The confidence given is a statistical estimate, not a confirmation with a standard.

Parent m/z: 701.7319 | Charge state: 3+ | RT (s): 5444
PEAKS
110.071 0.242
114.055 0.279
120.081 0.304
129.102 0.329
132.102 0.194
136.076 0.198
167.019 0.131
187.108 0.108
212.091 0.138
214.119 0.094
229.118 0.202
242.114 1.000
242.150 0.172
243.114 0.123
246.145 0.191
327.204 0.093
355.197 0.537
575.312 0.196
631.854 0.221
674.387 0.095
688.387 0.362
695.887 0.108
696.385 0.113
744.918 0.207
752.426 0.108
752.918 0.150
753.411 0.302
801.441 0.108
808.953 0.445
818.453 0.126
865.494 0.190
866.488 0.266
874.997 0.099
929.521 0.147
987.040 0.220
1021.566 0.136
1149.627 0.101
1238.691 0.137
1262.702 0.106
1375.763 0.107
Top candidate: [Acetyl]-AQILPIRFQEHLQLQNL [0.99]
Modifications: acetylation on the N-terminus
Precursor error: +4.9 ppm
Explained intensity: 60%
Bonds covered: 10 of 16
Protein: Clathrin heavy chain 1 (CLTC, Q00610)
Position in protein: 2-18
Organism: Homo sapiens
Precursor neutral mass: 2102.174 Da
Fragment assignments: b2 (242.11), b3 (355.20), b13^2 (808.95), imm(F) (120.08), b1 (114.06), y14-17^2 (866.49), imm(H) (110.07), b12^2 (744.92), y2-17 (229.12), y1 (132.10), y2 (246.15), y7 (865.49), int(QI) (242.15), b15^2 (929.52), b10 (1238.69), y13^2 (818.45), b11 (1375.76), y14^2 (875.00), a2 (214.12), a3 (327.20)

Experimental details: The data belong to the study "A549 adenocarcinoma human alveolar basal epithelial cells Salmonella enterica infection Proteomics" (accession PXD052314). The study covers Escherichia coli and Homo sapiens. Conditions of this sample: strain: A549; material: cells. Protease: none. The mass spectrometer used was Orbitrap Exploris 480, with HCD as the fragmentation method.